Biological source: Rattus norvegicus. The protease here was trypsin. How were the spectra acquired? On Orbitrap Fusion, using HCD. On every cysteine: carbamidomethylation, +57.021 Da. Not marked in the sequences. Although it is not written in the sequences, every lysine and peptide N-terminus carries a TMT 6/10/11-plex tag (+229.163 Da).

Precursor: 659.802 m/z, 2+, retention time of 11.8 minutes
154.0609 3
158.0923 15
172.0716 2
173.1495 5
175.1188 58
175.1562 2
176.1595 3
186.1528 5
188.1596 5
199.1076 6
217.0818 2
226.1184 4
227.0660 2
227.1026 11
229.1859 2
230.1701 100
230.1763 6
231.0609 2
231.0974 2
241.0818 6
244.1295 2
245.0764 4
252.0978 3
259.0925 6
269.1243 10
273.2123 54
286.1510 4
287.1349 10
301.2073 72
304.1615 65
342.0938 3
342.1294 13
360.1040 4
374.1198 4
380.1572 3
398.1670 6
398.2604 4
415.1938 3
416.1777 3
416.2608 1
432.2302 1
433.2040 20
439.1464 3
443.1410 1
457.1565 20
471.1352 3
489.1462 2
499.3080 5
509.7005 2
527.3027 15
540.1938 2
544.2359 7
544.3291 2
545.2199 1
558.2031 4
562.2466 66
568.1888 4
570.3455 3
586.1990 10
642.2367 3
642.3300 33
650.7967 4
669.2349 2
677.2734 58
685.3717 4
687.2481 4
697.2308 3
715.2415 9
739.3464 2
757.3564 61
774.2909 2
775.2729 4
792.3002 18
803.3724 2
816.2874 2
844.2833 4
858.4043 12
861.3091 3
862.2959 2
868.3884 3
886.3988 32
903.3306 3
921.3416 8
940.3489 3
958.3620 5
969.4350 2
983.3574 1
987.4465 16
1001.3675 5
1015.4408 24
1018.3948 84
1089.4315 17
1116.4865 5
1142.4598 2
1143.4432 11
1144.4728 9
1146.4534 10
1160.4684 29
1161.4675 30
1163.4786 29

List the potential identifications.
* APEDDEEER (confident)

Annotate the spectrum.
* 175.1188 = y1
* 304.1615 = y2
* 433.2040 = y3
* 562.2466 = y4
* 677.2734 = y5
* 792.3002 = y6
* 921.3416 = y7
* 1018.3948 = y8
* 509.7005 = y8 2+
* 301.2073 = b1
* 398.2604 = b2
* 527.3027 = b3
* 642.3300 = b4
* 757.3564 = b5
* 886.3988 = b6
* 1015.4408 = b7
* 158.0923 = y1-NH3
* 286.1510 = y2-H2O
* 287.1349 = y2-NH3
* 415.1938 = y3-H2O
* 416.1777 = y3-NH3
* 544.2359 = y4-H2O
* 545.2199 = y4-NH3
* 774.2909 = y6-H2O
* 775.2729 = y6-NH3
* 903.3306 = y7-H2O
* 1001.3675 = y8-NH3
* 739.3464 = b5-H2O
* 868.3884 = b6-H2O
* 273.2123 = a1
* 499.3080 = a3
* 858.4043 = a6
* 987.4465 = a7
* 650.7967 = parent-H2O 2+
* 199.1076 = internal-PE-CO
* 217.0818 = internal-ED-CO
* 227.0660 = internal-ED-H2O
* 227.1026 = internal-PE
* 231.0609 = internal-DD
* 231.0974 = internal-EE-CO
* 241.0818 = internal-EE-H2O
* 245.0764 = internal-ED
* 259.0925 = internal-EE
* 342.0938 = internal-EDD-H2O
* 342.1294 = internal-PED
* 360.1040 = internal-EDD
* 374.1198 = internal-DEE
* 457.1565 = internal-PEDD
* 489.1462 = internal-EDDE
* 586.1990 = internal-PEDDE
* 715.2415 = internal-PEDDEE
* 230.1701 = intact tag